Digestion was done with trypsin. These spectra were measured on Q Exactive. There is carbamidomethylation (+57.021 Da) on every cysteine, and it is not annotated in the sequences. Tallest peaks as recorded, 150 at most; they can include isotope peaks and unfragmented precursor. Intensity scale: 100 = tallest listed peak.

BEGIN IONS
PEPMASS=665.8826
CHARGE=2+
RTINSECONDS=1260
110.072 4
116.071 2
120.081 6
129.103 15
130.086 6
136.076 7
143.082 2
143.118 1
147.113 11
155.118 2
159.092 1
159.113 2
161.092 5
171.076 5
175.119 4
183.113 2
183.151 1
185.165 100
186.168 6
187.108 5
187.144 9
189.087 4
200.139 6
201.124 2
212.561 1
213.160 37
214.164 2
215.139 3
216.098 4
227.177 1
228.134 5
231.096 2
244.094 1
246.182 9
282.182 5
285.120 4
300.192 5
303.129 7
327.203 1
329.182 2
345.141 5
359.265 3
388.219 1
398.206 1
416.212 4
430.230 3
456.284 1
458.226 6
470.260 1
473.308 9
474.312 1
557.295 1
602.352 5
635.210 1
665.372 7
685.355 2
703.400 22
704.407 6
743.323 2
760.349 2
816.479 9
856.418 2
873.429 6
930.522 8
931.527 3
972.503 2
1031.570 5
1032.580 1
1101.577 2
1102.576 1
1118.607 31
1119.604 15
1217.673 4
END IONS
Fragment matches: 147.113 (y1), 246.182 (y2), 359.265 (y3), 473.308 (y4), 602.352 (y5), 703.400 (y6), 816.479 (y7), 930.522 (y8), 1031.570 (y9), 1118.607 (y10), 1217.673 (y11), 213.160 (b2), 300.192 (b3), 972.503 (b9), 129.103 (y1-18), 130.086 (y1-17), 456.284 (y4-17), 1101.577 (y10-17), 282.182 (b3-18), 185.165 (a2), 159.113 (internal-VS-28), 161.092 (internal-ST-28), 171.076 (internal-ST-18), 187.108 (internal-VS), 187.144 (internal-IT-28), 189.087 (internal-ST), 200.139 (internal-NI-28), 215.139 (internal-IT), 216.098 (internal-TN), 228.134 (internal-NI), 231.096 (internal-TE), 244.094 (internal-EN), 285.120 (internal-STN-18), 303.129 (internal-STN), 327.203 (internal-NIV), 329.182 (internal-TNI), 345.141 (internal-TEN), 416.212 (internal-STNI), 430.230 (internal-TNIT), 458.226 (internal-NITE), 186.168 (a2 isotope), 214.164 (b2 isotope), 474.312 (y4 isotope), 704.407 (y6 isotope), 931.527 (y8 isotope), 1032.580 (y9 isotope), 1102.576 (y10-17 isotope), 1119.604 (y10 isotope)
Best match: IVSTNITENIVK (confidence 0.99)
PTMs: none
Monoisotopic mass: 1329.7504 Da
Mass error: +0.2 ppm
Backbone bonds with an ion: 11 of 11
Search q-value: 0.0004
Protein match: Small ribosomal subunit protein uS8c (rps8, A0A0G2QXZ7)
Protein positions: 26-37
Measured neutral mass: 1329.751 Da
Residues the ladder does not order: none